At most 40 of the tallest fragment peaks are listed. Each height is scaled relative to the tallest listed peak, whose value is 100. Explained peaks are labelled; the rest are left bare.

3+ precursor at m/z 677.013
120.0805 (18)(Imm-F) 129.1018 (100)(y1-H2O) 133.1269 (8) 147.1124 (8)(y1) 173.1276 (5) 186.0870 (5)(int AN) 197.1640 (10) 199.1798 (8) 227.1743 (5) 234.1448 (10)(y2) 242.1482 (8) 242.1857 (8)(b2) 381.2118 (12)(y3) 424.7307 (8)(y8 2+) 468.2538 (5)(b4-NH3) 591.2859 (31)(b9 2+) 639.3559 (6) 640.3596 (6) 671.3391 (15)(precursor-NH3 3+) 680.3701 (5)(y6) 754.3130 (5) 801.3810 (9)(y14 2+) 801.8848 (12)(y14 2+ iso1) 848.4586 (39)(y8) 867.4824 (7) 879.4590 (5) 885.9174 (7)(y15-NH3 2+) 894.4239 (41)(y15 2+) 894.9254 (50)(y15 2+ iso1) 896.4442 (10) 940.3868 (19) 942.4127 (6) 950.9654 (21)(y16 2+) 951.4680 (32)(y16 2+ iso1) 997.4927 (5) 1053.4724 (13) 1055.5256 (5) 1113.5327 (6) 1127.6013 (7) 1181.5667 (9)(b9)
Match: KLWGDRYFDPANGKFSK
Estimated confidence: confident
Mods: none
Share of listed intensity explained: 75%
Bond coverage: 8 of 16
Protein match: Elongation factor 2 (EEF2, P13639)
Protein positions: 259-275
Residues whose order the peaks leave open: G4-D9, P10-A11, N12-K14

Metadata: Sample: Homo sapiens. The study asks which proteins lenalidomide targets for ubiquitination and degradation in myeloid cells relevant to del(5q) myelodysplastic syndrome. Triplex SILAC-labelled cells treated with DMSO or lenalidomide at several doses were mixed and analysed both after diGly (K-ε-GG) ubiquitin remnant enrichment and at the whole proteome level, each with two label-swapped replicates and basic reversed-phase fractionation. Sample details: extract: whole proteome; method: triplex SILAC (light/medium/heavy), basic reversed-phase fractionation, Q Exactive; silac mix: light lenalidomide 1 uM, medium lenalidomide 10 uM, heavy DMSO; fraction: 17. The proteins underwent trypsin digestion. These are HCD spectra.